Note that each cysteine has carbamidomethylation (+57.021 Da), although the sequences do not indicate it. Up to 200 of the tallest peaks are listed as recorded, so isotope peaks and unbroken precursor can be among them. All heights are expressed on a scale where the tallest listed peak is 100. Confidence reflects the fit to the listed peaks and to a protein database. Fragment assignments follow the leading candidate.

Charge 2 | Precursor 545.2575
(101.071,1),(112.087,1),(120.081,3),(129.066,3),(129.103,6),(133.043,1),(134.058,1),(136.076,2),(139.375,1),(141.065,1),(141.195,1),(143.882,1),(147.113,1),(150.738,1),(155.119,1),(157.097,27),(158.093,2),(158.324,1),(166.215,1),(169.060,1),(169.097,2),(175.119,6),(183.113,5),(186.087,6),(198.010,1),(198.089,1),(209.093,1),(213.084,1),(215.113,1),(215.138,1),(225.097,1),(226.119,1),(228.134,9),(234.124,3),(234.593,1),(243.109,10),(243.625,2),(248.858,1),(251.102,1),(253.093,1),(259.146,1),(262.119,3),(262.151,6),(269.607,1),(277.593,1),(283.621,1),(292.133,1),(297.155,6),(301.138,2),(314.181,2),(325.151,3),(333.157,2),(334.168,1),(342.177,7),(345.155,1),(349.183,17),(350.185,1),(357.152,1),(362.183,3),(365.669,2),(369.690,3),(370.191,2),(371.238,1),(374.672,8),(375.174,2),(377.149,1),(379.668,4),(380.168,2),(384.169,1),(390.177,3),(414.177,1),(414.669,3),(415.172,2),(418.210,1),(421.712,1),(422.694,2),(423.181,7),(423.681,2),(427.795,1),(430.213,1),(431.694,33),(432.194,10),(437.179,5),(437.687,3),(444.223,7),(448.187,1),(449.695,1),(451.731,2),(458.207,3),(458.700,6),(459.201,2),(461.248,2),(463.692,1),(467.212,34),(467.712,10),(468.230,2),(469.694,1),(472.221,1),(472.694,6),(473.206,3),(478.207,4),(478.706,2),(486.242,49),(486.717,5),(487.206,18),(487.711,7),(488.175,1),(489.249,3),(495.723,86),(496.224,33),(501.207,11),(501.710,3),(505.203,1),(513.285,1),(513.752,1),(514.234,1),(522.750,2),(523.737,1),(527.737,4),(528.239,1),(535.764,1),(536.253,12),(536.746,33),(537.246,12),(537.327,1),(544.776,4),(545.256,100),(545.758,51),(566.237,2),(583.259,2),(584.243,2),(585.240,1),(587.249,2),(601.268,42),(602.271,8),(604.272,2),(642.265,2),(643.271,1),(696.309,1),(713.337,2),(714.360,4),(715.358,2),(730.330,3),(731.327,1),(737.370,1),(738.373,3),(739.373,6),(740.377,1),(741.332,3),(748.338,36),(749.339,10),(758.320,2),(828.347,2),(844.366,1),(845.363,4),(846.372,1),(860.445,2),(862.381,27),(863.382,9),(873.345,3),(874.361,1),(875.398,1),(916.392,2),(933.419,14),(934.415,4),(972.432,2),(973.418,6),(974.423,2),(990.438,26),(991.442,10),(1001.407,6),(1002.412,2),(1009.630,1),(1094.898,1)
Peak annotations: 101.071 is internal GA-CO, 112.087 is Imm-R-NH3, 120.081 is Imm-F, 129.066 is internal GA, 129.103 is a2, 157.097 is b2, 158.093 is y1-NH3, 175.119 is y1, 186.087 is internal AN, 225.097 is internal HS, 228.134 is b3, 234.124 is internal NF-CO, 243.109 is internal GAN, 253.093 is internal DH, 262.119 is internal NF, 262.151 is y2, 292.133 is y5-H2O++, 301.138 is y5++, 314.181 is a4, 325.151 is b4-NH3, 333.157 is internal ANF, 342.177 is b4, 349.183 is y3, 350.185 is y3 isotope, 365.669 is y6-H2O++, 374.672 is y6++, 375.174 is y6++ isotope, 390.177 is internal GANF, 423.181 is y7-NH3++, 423.681 is y7-NH3++ isotope, 431.694 is y7++, 432.194 is y7++ isotope, 458.700 is y8-NH3++, 459.201 is y8-NH3++ isotope, 461.248 is a5, 467.212 is y8++, 467.712 is y8++ isotope, 468.230 is y4-H2O, 472.221 is b5-NH3, 486.242 is y4, 486.717 is y9-H2O++, 487.206 is y9-NH3++, 487.711 is y9-NH3++ isotope, 489.249 is b5, 495.723 is y9++, 496.224 is y9++ isotope, 536.253 is precursor-H2O++, 536.746 is precursor-NH3++, 537.246 is precursor-NH3++ isotope, 545.256 is precursor++, 545.758 is precursor++ isotope, 583.259 is y5-H2O, 584.243 is y5-NH3, 587.249 is b6-NH3, 601.268 is y5, 602.271 is y5 isotope, 604.272 is b6, 713.337 is a7, 730.330 is y6-H2O, 731.327 is y6-H2O isotope, 741.332 is b7, 748.338 is y6, 749.339 is y6 isotope, 844.366 is y7-H2O, 862.381 is y7, 863.382 is y7 isotope, 916.392 is y8-NH3, 933.419 is y8, 934.415 is y8 isotope, 972.432 is y9-H2O, 973.418 is y9-NH3, 974.423 is y9-NH3 isotope, 990.438 is y9, 991.442 is y9 isotope
Sequence: VGANFDHSSR
Estimated probability: 0.99
Modified residues: none; Formula: C45H68N16O16; Monoisotopic mass: 1088.4999 Da; Matched intensity: 82%; Bonds covered: 9 of 9; Stretches of unproven order: none

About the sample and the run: Recorded for this sample: run type: standard. Fragmentation type: HCD. The sample consists of synthetic peptides.